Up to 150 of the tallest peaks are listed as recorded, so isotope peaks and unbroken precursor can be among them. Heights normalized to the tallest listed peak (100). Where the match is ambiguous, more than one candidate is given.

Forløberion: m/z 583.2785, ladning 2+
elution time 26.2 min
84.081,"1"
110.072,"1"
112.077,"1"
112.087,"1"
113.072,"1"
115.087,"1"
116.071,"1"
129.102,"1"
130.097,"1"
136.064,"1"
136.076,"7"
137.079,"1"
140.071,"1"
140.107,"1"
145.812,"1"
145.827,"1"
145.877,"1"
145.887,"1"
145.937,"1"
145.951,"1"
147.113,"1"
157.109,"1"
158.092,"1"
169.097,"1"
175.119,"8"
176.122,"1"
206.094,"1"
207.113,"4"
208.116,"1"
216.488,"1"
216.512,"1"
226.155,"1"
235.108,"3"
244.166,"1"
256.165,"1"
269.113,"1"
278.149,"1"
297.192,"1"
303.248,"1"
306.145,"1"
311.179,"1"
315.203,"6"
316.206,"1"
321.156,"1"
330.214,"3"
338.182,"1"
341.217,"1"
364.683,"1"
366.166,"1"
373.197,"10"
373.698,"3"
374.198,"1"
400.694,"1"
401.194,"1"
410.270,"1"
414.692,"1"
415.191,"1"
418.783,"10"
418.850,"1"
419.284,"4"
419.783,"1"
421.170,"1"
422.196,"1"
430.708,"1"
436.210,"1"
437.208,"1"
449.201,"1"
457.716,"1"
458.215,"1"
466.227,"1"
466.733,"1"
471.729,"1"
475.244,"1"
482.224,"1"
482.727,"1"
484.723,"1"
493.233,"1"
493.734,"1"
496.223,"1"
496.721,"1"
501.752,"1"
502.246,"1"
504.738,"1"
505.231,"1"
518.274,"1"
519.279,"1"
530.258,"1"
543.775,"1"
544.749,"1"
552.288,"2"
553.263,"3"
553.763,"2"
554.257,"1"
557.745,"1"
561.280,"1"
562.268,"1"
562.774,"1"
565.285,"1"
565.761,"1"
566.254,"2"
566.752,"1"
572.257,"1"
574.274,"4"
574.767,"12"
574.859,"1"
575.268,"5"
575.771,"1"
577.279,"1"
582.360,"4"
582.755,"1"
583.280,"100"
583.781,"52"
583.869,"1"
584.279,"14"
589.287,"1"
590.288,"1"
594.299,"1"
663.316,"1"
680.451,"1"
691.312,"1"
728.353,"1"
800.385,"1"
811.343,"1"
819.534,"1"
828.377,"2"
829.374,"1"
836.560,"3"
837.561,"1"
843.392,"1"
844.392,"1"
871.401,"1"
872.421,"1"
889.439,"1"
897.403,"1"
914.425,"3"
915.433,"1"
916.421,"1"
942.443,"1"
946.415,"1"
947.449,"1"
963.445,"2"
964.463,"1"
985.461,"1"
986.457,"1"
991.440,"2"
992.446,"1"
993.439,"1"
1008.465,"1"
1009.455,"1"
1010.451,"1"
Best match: YAADRNHYR, probability 99%
Elemental formula: C50H72N18O15; Error: -0.0 ppm; Backbone bonds with an ion: 8 of 8; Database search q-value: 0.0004; From protein: Y-box-binding protein 1 (YBX1, P67809); Species: Homo sapiens; Neutral mass: 1164.542 Da; Residues the ladder does not order: none
Interpreted peaks: y1 = 175.12; y2 = 338.18; y3 = 475.24; y4 = 589.29; y5++ = 373.20; y6++ = 430.71; y7++ = 466.23; y8++ = 501.75; b2 = 235.11; b3 = 306.15; b4 = 421.17; b5 = 577.28; b6 = 691.31; b7 = 828.38; b7++ = 414.69; b8 = 991.44; b8++ = 496.22; y1-H2O = 157.11; y1-NH3 = 158.09; y2-NH3 = 321.16; y4-NH3 = 572.26; y5-NH3 = 728.35; y5-NH3++ = 364.68; y6-NH3 = 843.39; y6-NH3++ = 422.20; y7-NH3 = 914.43; y7-NH3++ = 457.72; y8-NH3 = 985.46; y8-NH3++ = 493.23; b7-NH3 = 811.34; a2 = 207.11; a3 = 278.15; a7 = 800.39; a8 = 963.45; p-H2O++ = 574.27; p-NH3++ = 574.77; p++ = 583.28; H immonium = 110.07; R-NH3 immonium = 112.09; Y immonium = 136.08; Y immonium isotope = 137.08; y1 isotope = 176.12; a2 isotope = 208.12; y5++ isotope = 373.70; y5++ 2nd isotope = 374.20; b7++ isotope = 415.19; y7-NH3++ isotope = 458.22; y7++ isotope = 466.73; y8-NH3++ isotope = 493.73; b8++ isotope = 496.72; p-NH3++ isotope = 575.27; p-NH3++ 2nd isotope = 575.77; p++ isotope = 583.78; p++ 2nd isotope = 584.28; y4 isotope = 590.29; b7 isotope = 829.37; y6-NH3 isotope = 844.39; y7-NH3 isotope = 915.43; y8-NH3 isotope = 986.46; b8 isotope = 992.45

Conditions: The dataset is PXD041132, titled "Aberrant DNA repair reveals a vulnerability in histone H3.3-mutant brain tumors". Biological source: Homo sapiens. Experimental condition: strain: U2OS; material: cells (histone gel bands from total extract). The digestion used trypsin. The peptide ions were fragmented by HCD; the mass spectrometer was Q Exactive HF.